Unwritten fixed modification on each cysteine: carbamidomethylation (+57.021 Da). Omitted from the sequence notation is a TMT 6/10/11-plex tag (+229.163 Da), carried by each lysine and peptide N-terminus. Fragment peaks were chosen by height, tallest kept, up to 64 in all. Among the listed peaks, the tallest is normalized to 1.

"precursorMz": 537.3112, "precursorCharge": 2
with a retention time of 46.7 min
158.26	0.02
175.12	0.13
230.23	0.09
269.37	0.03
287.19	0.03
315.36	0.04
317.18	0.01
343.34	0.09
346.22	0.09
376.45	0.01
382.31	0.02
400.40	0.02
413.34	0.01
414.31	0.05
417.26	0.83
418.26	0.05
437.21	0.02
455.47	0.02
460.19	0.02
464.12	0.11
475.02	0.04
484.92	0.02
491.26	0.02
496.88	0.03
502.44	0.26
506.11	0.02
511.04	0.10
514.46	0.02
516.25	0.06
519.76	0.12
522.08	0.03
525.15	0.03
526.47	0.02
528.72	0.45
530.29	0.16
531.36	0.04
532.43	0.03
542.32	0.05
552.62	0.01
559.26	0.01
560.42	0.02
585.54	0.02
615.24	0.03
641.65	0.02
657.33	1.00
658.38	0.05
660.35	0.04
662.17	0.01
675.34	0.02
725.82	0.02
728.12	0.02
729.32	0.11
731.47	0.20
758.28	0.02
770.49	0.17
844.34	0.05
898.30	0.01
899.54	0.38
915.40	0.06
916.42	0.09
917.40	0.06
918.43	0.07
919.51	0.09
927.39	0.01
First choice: IAQDIER [high, 99%]
Elemental formula: C43[13C]4H81N12[15N]O15 | Theoretical neutral mass: 1072.6080 Da | Error: -0.1 ppm | Matched intensity: 62% | Backbone bonds with an ion: 6 of 6 | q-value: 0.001
Identified fragments: 175.12 (y(1)+), 417.26 (y(3)+), 660.35 (y(5)+), 731.47 (y(6)+), 343.34 (b(1)+), 414.31 (b(2)+), 542.32 (b(3)+), 657.33 (b(4)+), 770.49 (b(5)+), 899.54 (b(6)+), 287.19 (y(2)-NH3+), 315.36 (a(1)+), 514.46 (a(3)+), 528.72 (prec-H2O++), 418.26 (y(3)+ isotope), 658.38 (b(4)+ isotope)

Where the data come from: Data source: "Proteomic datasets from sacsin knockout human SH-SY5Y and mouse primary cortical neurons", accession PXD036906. Species of origin: Mus musculus. Proteins were subjected to digestion with trypsin. The method of fragmentation was CID. MS2 resolution: low (0.5 m/z tolerance).